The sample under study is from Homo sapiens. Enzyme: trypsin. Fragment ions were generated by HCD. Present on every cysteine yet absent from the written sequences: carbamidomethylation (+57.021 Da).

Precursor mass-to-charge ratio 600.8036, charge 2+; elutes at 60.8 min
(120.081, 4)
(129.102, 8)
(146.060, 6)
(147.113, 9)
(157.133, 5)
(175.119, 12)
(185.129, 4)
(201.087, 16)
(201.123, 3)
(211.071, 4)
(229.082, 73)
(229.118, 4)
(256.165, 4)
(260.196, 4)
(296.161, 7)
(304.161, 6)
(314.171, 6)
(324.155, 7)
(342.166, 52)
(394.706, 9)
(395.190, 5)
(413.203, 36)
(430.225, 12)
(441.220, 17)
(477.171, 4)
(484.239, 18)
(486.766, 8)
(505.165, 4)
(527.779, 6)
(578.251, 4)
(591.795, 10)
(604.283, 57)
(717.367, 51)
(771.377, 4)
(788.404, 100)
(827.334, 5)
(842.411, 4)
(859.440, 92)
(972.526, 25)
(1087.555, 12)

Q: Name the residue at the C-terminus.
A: The residue is arginine (R).

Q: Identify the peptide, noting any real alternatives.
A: [Acetyl]-ADLAAIYHER - 0.99

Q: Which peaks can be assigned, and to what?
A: internal LA-CO (157.133); y1 (175.119); internal LA (185.129); a2 (201.087); internal DL-CO (201.123); b2-H2O (211.071); b2 (229.082); internal DL (229.118); internal LAA (256.165); y2 (304.161); a3 (314.171); b3-H2O (324.155); b3 (342.166); y6²⁺ (394.706); b4-H2O (395.190); b4 (413.203); y7²⁺ (430.225); y3 (441.220); b5 (484.239); y8²⁺ (486.766); parent-H2O²⁺ (591.795); y4 (604.283); y5 (717.367); y6-NH3 (771.377); y6 (788.404); y7-NH3 (842.411); y7 (859.440); y8 (972.526); y9 (1087.555)

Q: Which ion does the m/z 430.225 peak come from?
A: The ion y7²⁺ gives the peak at m/z 430.225; it corresponds to the last 7 residues (AAIYHER), charge 2+.